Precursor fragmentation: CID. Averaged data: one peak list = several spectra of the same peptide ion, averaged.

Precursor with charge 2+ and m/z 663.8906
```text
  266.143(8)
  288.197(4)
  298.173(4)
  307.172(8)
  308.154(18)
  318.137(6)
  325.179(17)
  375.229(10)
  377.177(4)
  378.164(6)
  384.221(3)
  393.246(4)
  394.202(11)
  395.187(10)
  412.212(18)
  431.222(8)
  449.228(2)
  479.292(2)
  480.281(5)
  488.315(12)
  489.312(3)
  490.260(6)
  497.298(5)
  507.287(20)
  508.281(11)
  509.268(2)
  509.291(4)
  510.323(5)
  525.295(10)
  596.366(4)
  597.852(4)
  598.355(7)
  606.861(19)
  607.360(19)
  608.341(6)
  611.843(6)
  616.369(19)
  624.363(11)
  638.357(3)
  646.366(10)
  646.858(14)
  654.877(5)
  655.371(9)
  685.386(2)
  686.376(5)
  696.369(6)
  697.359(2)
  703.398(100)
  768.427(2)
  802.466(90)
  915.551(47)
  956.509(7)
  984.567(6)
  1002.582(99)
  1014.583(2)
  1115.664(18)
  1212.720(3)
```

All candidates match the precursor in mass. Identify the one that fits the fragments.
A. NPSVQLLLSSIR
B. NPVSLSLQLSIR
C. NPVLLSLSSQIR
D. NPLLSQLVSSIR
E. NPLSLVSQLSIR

Chosen: E (NPLSLVSQLSIR). Number of matched b and y ions: 5 for A, 7 for B, 6 for C, 9 for D and 15 for E.

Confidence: 99%
Ions assigned:
| m/z | ion |
|---|---|
| 703.398 | y6 |
| 1002.582 | y9 |
| 802.466 | y7 |
| 915.551 | y8 |
| 507.287 | b5-H2O |
| 607.360 | y11^2+i |
| 606.861 | y11^2 |
| 616.369 | y5 |
| 308.154 | b3-NH3 |
| 412.212 | b4 |
| 1115.664 | y10 |
| 325.179 | b3 |
| 488.315 | y4 |
| 394.202 | b4-H2O |
| 624.363 | b6 |
| 375.229 | y3 |
| 395.187 | b4-NH3 |
| 525.295 | b5 |
| 655.371 | precursor-NH3^2 |
| 307.172 | b3-H2O |
| 598.355 | y5-H2O |
| 984.567 | y9-H2O |
| 654.877 | precursor-H2O^2 |
| 497.298 | a5 |
| 686.376 | y6-NH3 |
| 510.323 | int(PLSLV) |
| 597.852 | y11-H2O^2 |
| 596.366 | a6 |
| 298.173 | int(PLS) |
| 288.197 | y2 |
| 489.312 | y4+i |
| 384.221 | a4 |
| 1212.720 | y11 |
| 685.386 | y6-H2O |